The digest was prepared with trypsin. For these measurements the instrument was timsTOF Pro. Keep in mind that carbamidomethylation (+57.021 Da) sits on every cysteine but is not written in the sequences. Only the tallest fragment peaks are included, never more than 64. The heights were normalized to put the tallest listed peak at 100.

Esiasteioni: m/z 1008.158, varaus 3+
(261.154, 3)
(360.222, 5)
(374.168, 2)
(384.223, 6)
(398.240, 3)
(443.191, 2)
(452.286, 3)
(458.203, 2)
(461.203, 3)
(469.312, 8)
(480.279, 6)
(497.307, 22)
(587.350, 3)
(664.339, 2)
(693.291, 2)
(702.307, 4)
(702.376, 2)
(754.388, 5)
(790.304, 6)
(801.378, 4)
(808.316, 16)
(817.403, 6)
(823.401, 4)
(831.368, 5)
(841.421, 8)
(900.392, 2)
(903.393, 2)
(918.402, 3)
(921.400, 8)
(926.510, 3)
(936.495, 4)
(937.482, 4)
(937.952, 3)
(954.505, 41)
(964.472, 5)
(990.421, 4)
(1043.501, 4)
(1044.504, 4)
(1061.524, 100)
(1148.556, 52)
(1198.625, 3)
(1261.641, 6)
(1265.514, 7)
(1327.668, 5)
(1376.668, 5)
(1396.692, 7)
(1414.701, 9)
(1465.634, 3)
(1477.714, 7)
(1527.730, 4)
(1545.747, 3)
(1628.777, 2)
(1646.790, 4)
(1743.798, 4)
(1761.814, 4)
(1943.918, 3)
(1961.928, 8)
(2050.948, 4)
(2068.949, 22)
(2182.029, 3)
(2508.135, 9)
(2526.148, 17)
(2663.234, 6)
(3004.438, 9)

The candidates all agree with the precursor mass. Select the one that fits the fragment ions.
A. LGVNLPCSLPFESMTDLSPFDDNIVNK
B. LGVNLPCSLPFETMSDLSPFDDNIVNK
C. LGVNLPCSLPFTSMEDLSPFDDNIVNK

The peptide is LGVNLPCSLPFESMTDLSPFDDNIVNK (A). b and y ions matched: 27 for A, 24 for B and 23 for C.

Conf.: 0.99
Explained peaks: 261.15 y2 +NK, 360.22 y3 +V, 587.35 y5 +NI, 702.38 y6 +D, 817.40 y7 +D, 964.47 y8 +F, 1061.52 y9 +P, 1148.56 y10 +S, 1261.64 y11 +L, 1376.67 y12 +D, 1477.71 y13 +T, 2068.95 y18, 2182.03 y19 +L, 2526.15 y22 +PCS, 384.22 b4, 497.31 b5 +L, 754.39 b7 +PC, 841.42 b8 +S, 954.51 b9 +L, 1198.63 b11 +PF, 1327.67 b12 +E, 1414.70 b13 +S, 1545.75 b14 +M, 1646.79 b15 +T, 1761.81 b16 +D, 1961.93 b18 +LS, 2663.23 b24, 1044.50 y9-NH3, 2050.95 y18-H2O, 2508.14 y22-H2O, 480.28 b5-NH3, 936.50 b9-H2O, 937.48 b9-NH3, 1396.69 b13-H2O, 1527.73 b14-H2O, 1628.78 b15-H2O, 1743.80 b16-H2O, 1943.92 b18-H2O, 469.31 a5, 926.51 a9, 374.17 internal PFE, 458.20 internal LPCS, 461.20 internal PFES, 693.29 internal PFESMT, 702.31 internal PFDDNI